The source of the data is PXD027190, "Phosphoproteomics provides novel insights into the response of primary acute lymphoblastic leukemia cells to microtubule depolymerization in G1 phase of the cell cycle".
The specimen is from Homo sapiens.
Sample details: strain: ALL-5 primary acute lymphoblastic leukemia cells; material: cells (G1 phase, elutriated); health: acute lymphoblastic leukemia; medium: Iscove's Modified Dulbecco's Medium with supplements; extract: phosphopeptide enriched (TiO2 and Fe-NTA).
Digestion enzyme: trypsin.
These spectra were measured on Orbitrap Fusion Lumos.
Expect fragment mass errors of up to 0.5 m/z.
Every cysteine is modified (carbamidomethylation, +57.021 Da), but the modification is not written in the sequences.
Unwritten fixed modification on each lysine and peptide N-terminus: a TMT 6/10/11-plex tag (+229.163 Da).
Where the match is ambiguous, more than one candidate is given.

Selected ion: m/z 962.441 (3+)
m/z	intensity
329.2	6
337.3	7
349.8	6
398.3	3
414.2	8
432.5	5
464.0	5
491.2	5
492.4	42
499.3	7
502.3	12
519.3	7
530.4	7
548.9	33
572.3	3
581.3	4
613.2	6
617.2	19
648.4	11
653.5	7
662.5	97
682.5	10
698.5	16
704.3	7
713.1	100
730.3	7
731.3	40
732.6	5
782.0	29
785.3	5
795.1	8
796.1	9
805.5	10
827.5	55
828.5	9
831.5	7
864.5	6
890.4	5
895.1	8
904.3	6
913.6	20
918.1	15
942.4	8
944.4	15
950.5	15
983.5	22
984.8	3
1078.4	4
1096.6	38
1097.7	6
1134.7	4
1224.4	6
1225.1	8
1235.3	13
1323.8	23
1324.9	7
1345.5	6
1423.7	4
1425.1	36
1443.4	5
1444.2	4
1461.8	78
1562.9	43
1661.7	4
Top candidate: ASNPVEVGIQVTPEDDDCLSTSS(+79.97)R 40% or ASNPVEVGIQVTPEDDDCLSTS(+79.97)SR 40% or ASNPVEVGIQVTPEDDDCLST(+79.97)SSR 10% or ASNPVEVGIQVTPEDDDCLS(+79.97)TSSR 10%
Positional isomers that this scan does not fully resolve.
From protein: BCL11 transcription factor A (BCL11A, Q9H165)
Location: 95-118
Neutral mass: 2884.301 Da
Ion assignments for the first candidate: b12++ at 713.1 | b11++ at 662.5 | b6 at 827.5 | b8++ at 492.4 | y12++ at 731.3 | b9 at 1096.6 | b9++ at 548.9 | y13++ at 782.0 | b11 at 1323.8 | b8 at 983.5 | y5 at 617.2 | b5 at 698.5 | y10 at 1235.3 | b3 at 502.3 | y12-H3PO4++ at 682.5 | b6 iso1 at 828.5 | b6++ at 414.2 | y6 at 730.3 | y14++ at 831.5 | y5-H3PO4 at 519.3 | b11 iso1 at 1324.9 | b9 iso1 at 1097.7 | y7 at 890.4 | b4-H2O at 581.3 | b18++ at 1078.4 | y14 at 1661.7